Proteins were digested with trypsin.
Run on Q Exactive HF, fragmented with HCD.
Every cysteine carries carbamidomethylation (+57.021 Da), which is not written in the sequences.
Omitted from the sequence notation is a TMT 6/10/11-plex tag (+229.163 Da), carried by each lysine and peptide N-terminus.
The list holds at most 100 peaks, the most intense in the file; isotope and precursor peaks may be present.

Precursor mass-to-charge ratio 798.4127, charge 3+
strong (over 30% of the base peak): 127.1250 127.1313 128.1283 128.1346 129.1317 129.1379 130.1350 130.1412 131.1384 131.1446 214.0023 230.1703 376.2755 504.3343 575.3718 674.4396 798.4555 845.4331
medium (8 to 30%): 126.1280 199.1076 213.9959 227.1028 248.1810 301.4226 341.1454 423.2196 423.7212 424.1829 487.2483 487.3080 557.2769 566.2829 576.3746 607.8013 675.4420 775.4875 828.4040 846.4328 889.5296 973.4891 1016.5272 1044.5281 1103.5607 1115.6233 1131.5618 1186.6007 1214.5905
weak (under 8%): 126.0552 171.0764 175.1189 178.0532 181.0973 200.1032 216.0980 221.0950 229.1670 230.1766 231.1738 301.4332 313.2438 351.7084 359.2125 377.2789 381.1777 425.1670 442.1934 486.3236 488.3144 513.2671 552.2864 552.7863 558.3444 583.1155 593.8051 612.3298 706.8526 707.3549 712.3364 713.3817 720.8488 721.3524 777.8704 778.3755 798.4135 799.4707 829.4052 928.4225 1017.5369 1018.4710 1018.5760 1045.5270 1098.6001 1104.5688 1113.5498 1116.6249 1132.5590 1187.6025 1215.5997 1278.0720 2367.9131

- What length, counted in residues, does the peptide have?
  17 amino acid residues.

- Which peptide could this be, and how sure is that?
  ERNTDQASM(+15.99)PENTVAQK
Probability correct: 99%

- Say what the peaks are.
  {"126.1280": "reporter", "127.1250": "reporter", "127.1313": "reporter", "128.1283": "reporter", "128.1346": "reporter", "129.1317": "reporter", "129.1379": "reporter", "130.1350": "reporter", "130.1412": "reporter", "131.1384": "reporter", "131.1446": "reporter", "199.1076": "int. PE-28", "200.1032": "int. QA", "216.0980": "int. NT", "227.1028": "int. PE", "230.1703": "whole tag", "231.1738": "whole tag M+1", "341.1454": "int. PEN", "359.2125": "b1", "376.2755": "y1", "377.2789": "y1 M+1", "423.2196": "b5^2+", "423.7212": "b5^2+ M+1", "442.1934": "int. PENT", "486.3236": "y2-18", "487.2483": "b6^2+", "487.3080": "y2-17", "488.3144": "y2-17 M+1", "504.3343": "y2", "557.2769": "b8-18^2+", "558.3444": "y3-17", "566.2829": "b8^2+", "575.3718": "y3", "576.3746": "y3 M+1", "612.3298": "b3-17", "674.4396": "y4", "675.4420": "y4 M+1", "713.3817": "b4-17", "775.4875": "y5", "798.4135": "parent^3+", "828.4040": "b5-17", "829.4052": "b5-17 M+1", "845.4331": "b5", "846.4328": "b5 M+1", "889.5296": "y6", "973.4891": "b6", "1016.5272": "a7", "1017.5369": "a7 M+1", "1018.5760": "y7", "1044.5281": "b7", "1045.5270": "b7 M+1", "1098.6001": "y8-17", "1103.5607": "a8", "1104.5688": "a8 M+1", "1113.5498": "b8-18", "1115.6233": "y8", "1116.6249": "y8 M+1", "1131.5618": "b8", "1132.5590": "b8 M+1", "1214.5905": "b9-64", "1215.5997": "b9-64 M+1"}

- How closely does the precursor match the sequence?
  Compared with the calculated m/z (798.4092), the error amounts to +4.4 ppm.

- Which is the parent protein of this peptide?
  Myosin-10 (Myh10, Q61879), residues 364 to 380.